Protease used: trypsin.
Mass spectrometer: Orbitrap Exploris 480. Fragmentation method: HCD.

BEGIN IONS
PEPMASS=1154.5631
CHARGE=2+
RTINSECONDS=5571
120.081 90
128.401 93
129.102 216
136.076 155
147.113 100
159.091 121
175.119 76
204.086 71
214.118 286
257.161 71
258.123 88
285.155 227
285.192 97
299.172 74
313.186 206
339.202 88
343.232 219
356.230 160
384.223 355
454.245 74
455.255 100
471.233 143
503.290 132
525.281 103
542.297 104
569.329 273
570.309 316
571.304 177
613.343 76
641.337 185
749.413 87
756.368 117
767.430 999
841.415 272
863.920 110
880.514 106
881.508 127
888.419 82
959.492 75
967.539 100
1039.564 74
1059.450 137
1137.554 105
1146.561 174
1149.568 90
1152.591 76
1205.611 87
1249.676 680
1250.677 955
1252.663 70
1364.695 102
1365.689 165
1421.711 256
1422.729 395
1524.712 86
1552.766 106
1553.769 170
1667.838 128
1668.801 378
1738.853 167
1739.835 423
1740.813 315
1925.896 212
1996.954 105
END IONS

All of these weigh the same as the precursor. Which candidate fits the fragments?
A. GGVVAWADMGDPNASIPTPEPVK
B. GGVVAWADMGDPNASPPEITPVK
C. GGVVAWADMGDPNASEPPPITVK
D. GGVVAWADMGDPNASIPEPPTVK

GGVVAWADMGDPNASIPTPEPVK, candidate A. Matched b and y ions: 18 for A, 16 for B, 15 for C and 16 for D.

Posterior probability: 99%
Explained peaks: 147.113 -> y1 | 343.232 -> y3 | 569.329 -> y5 | 767.430 -> y7 | 880.514 -> y8 | 967.539 -> y9 | 1249.676 -> y12 | 1364.695 -> y13 | 1421.711 -> y14 | 1552.766 -> y15 | 1738.853 -> y17 | 214.118 -> b3 | 313.186 -> b4 | 384.223 -> b5 | 570.309 -> b6 | 641.337 -> b7 | 756.368 -> b8 | 1059.450 -> b11 | 129.102 -> y1-H2O | 455.255 -> y4-NH3 | 749.413 -> y7-H2O | 285.192 -> a4 | 356.230 -> a5 | 613.343 -> a7 | 258.123 -> internal AW | 159.091 -> imm(W) | 1250.677 -> y12 iso1 | 1365.689 -> y13 iso1 | 1553.769 -> y15 iso1